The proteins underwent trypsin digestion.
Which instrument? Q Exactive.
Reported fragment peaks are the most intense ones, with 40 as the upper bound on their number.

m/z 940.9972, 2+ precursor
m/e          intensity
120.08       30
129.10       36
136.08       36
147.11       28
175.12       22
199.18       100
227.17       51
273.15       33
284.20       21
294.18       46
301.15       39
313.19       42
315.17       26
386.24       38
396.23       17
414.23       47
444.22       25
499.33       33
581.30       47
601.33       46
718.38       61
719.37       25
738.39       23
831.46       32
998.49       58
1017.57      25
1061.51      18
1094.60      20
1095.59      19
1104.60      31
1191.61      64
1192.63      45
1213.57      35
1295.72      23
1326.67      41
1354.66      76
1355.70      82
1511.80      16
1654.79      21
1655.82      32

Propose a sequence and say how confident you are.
{"ILGSGVYSSSVLHGMVFK": "very strong"}

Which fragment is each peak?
[(120.08, "Imm-F"), (129.10, "y1-H2O"), (136.08, "Imm-Y"), (147.11, "y1"), (199.18, "a2"), (227.17, "b2"), (284.20, "b3"), (294.18, "y2"), (301.15, "internal-GSGV"), (315.17, "internal-LGSG"), (581.30, "y5"), (718.38, "y6"), (831.46, "y7"), (1017.57, "y9"), (1104.60, "y10"), (1191.61, "y11"), (1354.66, "y12")]

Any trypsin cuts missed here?
No, none.

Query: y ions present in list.
y1, y2, y5, y6, y7, y9, y10, y11 and y12.

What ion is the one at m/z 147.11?
That peak, m/z 147.11, is y1: the last residue (K), charge 1+.

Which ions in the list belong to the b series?
b2 and b3.